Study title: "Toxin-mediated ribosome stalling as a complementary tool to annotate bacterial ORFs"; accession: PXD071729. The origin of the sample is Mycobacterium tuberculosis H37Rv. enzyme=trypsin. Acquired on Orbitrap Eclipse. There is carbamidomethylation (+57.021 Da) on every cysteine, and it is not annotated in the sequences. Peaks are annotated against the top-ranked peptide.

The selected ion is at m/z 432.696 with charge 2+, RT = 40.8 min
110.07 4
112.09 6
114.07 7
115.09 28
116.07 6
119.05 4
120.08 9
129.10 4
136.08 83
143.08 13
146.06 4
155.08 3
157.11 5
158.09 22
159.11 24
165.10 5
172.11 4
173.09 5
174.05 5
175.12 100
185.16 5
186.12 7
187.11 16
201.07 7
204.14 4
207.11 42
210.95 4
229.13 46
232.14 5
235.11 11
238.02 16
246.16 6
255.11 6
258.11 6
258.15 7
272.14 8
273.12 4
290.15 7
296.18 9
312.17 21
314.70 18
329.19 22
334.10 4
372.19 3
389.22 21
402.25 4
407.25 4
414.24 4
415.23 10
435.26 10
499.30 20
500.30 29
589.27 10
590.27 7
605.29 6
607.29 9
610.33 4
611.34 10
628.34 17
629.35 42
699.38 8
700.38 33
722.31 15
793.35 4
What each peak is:
| m/z | ion |
|---|---|
| 175.12 | y1 +R |
| 290.15 | y2 +D |
| 389.22 | y3 +V |
| 607.29 | y4 +W[Dioxidation] |
| 722.31 | y5 +D |
| 793.35 | y6 +A |
| 143.08 | b2 +AA |
| 258.11 | b3 +D |
| 157.11 | y1-18 |
| 158.09 | y1-17 |
| 272.14 | y2-18 |
| 273.12 | y2-17 |
| 372.19 | y3-17 |
| 589.27 | y4-18 |
| 115.09 | a2 |
| 112.09 | imm. R-17 |
Interpretation: AADW[Dioxidation]VDR - 90%
Elemental formula: C36H53N11O14; Monoisotopic mass: 863.3773 Da; Explained intensity: 29%; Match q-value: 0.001; Protein: Inorganic pyrophosphatase (ppa, P9WI55); Location: 137-143; Species: Mycobacterium tuberculosis; Order not shown by the fragments: none